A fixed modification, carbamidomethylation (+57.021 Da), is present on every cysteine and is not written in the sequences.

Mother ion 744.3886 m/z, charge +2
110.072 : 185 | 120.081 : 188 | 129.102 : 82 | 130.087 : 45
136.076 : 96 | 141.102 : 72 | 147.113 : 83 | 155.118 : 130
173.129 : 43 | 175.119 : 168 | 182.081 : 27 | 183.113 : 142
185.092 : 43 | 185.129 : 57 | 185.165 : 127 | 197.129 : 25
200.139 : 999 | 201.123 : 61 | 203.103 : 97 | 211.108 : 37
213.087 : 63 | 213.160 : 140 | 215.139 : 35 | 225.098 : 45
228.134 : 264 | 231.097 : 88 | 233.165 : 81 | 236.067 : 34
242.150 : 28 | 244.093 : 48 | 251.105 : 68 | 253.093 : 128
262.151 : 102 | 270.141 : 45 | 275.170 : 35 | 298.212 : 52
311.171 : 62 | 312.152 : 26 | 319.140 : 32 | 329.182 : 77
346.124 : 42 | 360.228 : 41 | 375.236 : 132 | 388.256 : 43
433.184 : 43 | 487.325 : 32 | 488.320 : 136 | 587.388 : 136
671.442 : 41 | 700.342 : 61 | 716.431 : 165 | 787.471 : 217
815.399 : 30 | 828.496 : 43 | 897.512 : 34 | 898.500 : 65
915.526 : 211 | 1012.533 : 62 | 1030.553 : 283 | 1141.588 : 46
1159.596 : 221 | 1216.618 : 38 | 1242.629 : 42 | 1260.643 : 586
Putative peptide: NITEDQAEVILSR
Assignment confidence: confident
Molecular formula: C62H106N18O24
Error: -0.1 ppm
Backbone bonds with an ion: 11 of 12
Stretches of unproven order: N1-I2
Annotated peaks: internal LS-CO = 173.13, y1+ = 175.12, internal LS-H2O = 183.11, internal VI-CO = 185.17, internal IT-H2O = 197.13, a2+ = 200.14, internal LS = 201.12, internal TE-CO = 203.10, b2-NH3+ = 211.11, internal TE-H2O = 213.09, internal VI = 213.16, internal IT = 215.14, b2+ = 228.13, internal TE = 231.10, internal DQ = 244.09, y2+ = 262.15, b3-H2O+ = 311.17, b3-NH3+ = 312.15, b3+ = 329.18, internal TED = 346.12, y3+ = 375.24, y4+ = 488.32, y5+ = 587.39, y6+ = 716.43, y7+ = 787.47, y8-H2O+ = 897.51, y8-NH3+ = 898.50, y8+ = 915.53, y9+ = 1030.55, y10-H2O+ = 1141.59, y10+ = 1159.60, y11-H2O+ = 1242.63, y11+ = 1260.64

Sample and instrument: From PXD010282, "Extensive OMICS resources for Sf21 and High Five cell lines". Organisms in this study: Spodoptera frugiperda and Trichoplusia ni. Recorded for this sample: strain: Sf21; material: cells; extract: tryptic peptides, high pH reversed-phase prefractionated; method: MaxQuant Andromeda peak list, HCD FTMS. Peptides were produced with trypsin as the protease. Charge deconvolution was applied to those fragments whose charge was readable.